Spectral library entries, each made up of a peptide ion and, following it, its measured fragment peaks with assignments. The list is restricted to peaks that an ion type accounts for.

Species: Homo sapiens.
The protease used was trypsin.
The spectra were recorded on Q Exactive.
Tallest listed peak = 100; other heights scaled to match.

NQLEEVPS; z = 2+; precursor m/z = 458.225
185.092(6) (y2-18)
197.128(2) (internal VP)
201.124(3) (internal EV-28)
203.103(100) (y2)
226.082(11) (b2-17)
229.119(6) (internal EV)
242.150(26) (internal QL)
243.109(44) (b2)
259.092(5) (internal EE)
328.197(5) (a3)
356.193(36) (b3)
372.178(16) (internal LEE)
485.235(29) (b4)
614.283(35) (b5)
Match confidence: 0.98